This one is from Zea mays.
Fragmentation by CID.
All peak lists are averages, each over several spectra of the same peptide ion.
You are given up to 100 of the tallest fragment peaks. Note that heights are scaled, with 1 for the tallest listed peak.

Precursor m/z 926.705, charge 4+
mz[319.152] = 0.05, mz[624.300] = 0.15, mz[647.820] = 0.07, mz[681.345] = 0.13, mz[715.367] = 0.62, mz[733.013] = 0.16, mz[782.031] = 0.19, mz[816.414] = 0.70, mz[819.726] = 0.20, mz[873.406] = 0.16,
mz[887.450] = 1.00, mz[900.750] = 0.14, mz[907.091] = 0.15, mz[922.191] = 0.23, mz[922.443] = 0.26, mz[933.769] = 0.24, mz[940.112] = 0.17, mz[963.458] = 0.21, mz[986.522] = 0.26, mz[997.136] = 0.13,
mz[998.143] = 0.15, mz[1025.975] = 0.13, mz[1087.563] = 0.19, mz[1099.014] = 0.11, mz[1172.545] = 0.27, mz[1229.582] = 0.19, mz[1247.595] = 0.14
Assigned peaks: y6 715.367 | y7 +T 816.414 | y8 +A 887.450 | y9 +V 986.522 | y10 +T 1087.563 | y11 +C[Carbamidomethyl] 1247.595 | y11++ 624.300 | b13++ 647.820 | b22++ 1099.014 | b22+++ 733.013 | b23++ +F 1172.545 | b23+++ 782.031 | b24+++ +I 819.726 | b28+++ 963.458 | b29+++ +T 997.136 | y11-H2O 1229.582 | prec-H2O++++ 922.191 | prec-NH3++++ 922.443
Suggested sequence: KHTAPGVLSM[Oxidation]ANAGPNTNGSQFFIC[Carbamidomethyl]TVATPWLDGK, very likely, 90%
Modifications: oxidation on M10 and carbamidomethylation on C25
Chemical formula: C163H251N45O50S2
Intensity explained: 79%
Backbone bonds with an ion: 9 of 34
Order taken from the database: K1-A13, G14-F22, P30-K35